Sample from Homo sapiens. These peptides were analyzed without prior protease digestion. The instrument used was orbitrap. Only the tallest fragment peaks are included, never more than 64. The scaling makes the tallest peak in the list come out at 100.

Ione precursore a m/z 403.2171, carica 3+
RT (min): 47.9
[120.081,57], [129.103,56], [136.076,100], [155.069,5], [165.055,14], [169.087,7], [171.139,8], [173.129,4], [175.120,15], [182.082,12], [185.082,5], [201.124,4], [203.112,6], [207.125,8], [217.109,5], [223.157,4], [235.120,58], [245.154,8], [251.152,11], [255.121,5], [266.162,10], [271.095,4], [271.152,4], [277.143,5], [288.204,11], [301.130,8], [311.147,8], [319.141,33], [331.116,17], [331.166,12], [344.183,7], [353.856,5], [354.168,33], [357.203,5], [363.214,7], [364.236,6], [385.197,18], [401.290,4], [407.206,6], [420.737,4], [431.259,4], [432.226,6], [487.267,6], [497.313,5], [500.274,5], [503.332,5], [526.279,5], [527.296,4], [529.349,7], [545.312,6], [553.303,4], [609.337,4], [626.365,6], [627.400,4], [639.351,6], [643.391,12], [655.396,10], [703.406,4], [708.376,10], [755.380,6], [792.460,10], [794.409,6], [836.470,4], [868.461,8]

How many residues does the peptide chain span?
9 residues in total.

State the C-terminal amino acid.
Y, that is, tyrosine.

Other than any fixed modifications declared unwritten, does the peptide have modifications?
None to report.

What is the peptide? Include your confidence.
HPHKYLLHY
Confidence in the match: near certain

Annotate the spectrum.
136.076	imm Y
182.082	y1
207.125	a2
217.109	b2-H2O
235.120	b2
301.130	y2-H2O
319.141	y2
344.183	a3
354.168	b3-H2O
363.214	internal PHK
364.236	internal LLH
432.226	y3
487.267	y7^2+
500.274	b4
526.279	internal PHKY
527.296	y4-H2O
545.312	y4
708.376	y5
836.470	y6

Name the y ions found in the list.
y1, y2, y3, y4, y5, y6 and y7.